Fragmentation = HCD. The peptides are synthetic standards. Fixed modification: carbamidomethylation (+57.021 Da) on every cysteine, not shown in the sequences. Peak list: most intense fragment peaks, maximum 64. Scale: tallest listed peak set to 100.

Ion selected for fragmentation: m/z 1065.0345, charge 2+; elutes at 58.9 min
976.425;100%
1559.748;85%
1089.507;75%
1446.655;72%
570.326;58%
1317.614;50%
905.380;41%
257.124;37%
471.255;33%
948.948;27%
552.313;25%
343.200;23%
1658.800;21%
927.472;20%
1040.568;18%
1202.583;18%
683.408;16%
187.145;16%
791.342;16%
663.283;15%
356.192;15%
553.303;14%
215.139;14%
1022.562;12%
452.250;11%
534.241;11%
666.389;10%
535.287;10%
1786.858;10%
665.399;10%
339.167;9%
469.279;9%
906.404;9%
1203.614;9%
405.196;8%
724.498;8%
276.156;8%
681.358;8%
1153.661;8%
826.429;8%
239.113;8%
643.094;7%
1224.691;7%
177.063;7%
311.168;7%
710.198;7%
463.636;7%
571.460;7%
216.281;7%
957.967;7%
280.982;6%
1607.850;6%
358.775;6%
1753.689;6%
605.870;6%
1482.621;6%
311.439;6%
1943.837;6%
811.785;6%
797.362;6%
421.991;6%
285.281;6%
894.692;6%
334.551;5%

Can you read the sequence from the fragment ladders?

At charge 2+, a precursor m/z of 1065.0345 gives a neutral mass of 2128.054 Da.

Starting from water plus a proton (19.018), the y series reads from the C-terminus:
y2 276.156: +257.138 = a gap that may be E + K, or R + T (this step gives no order)
y3 405.196: +129.040 = E
y4 534.241: +129.045 = E
y5 663.283: +129.042 = E
y6 791.342: +128.059 = Q
y7 905.380: +114.038 = N
y8 976.425: +71.045 = A
y9 1089.507: +113.082 = L/I
y10 1202.583: +113.076 = L/I
y11 1317.614: +115.031 = D
y12 1446.655: +129.041 = E
y13 1559.748: +113.093 = L/I
y14 1658.800: +99.052 = V
y15 1786.858: +128.058 = Q
How far from the last y ion to MH+? 342.20 = a gap, not read here

The b-ion series, read from the N-terminus, with a start of 1.007 (one proton):
b2 215.139: +214.132 = a gap that may be L/I + T (this step gives no order)
b3 343.200: +128.061 = Q
b4 471.255: +128.055 = Q
b5 570.326: +99.071 = V
b6 683.408: +113.082 = L/I
b8 927.472: +244.064 = a gap that may be D + E (this step gives no order)
b9 1040.568: +113.096 = L/I
b10 1153.661: +113.093 = L/I
b11 1224.691: +71.030 = A

These singly charged ions give only part of the sequence: <gap 214.132>QQVLEDLLANQEEE<gap 257.138>. Mass does not tell L from I, so L stands for either.

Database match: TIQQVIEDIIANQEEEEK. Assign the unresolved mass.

Gap 214.132 -> TI (214.132)
Gap 257.138 -> EK (257.138)
The whole peptide comes to 2128.054 Da, against 2128.054 measured.

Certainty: very strong
Annotated peaks:
| m/z | ion |
|---|---|
| 187.145 | a2 |
| 215.139 | b2 |
| 257.124 | QQ internal |
| 276.156 | y2 |
| 343.200 | b3 |
| 356.192 | QQV internal |
| 405.196 | y3 |
| 469.279 | IQQV internal |
| 471.255 | b4 |
| 534.241 | y4 |
| 552.313 | b5-18 |
| 553.303 | b5-17 |
| 570.326 | b5 |
| 663.283 | y5 |
| 665.399 | b6-18 |
| 666.389 | b6-17 |
| 683.408 | b6 |
| 791.342 | y6 |
| 905.380 | y7 |
| 927.472 | b8 |
| 948.948 | y16-18^2 |
| 957.967 | y16^2 |
| 976.425 | y8 |
| 1022.562 | b9-18 |
| 1040.568 | b9 |
| 1089.507 | y9 |
| 1153.661 | b10 |
| 1202.583 | y10 |
| 1224.691 | b11 |
| 1317.614 | y11 |
| 1446.655 | y12 |
| 1559.748 | y13 |
| 1658.800 | y14 |
| 1786.858 | y15 |